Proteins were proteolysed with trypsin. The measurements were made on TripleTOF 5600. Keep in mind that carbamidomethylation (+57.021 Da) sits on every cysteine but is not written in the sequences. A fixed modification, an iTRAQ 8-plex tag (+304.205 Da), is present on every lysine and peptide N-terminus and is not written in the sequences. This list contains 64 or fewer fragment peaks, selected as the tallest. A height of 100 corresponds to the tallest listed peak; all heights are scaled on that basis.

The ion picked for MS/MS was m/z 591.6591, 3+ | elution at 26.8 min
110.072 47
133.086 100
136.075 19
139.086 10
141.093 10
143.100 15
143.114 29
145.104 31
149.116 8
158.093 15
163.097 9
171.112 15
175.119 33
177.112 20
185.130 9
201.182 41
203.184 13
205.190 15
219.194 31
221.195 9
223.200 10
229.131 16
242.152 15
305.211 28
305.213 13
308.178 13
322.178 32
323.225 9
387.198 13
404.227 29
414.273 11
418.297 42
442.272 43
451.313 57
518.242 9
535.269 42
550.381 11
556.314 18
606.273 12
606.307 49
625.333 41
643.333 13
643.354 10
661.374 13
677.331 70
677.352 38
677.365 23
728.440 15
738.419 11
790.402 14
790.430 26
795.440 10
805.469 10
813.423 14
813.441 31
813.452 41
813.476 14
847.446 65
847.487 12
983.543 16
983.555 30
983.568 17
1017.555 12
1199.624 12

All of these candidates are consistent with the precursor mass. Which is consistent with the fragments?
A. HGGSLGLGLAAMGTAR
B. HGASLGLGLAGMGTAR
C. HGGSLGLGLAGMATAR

HGGSLGLGLAAMGTAR, labeled A. Ion types: b and y; matched: 14 for A, 4 for B and 12 for C.

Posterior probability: 0.99
Peak labels:
ion	m/z
imm H	110.072
y1-17	158.093
LG internal	171.112
y1	175.119
LA internal	185.130
y2-17	229.131
GLA internal	242.152
whole tag	305.213
b4^2	322.178
y4-17	387.198
y4	404.227
a1	414.273
b1	442.272
y5-17	518.242
y5	535.269
b3	556.314
y6	606.307
b4-18	625.333
b4	643.354
y7	677.331
b5-18	738.419
y8	790.430
b6-18	795.440
b6	813.452
y9	847.446
b8	983.555
y11	1017.555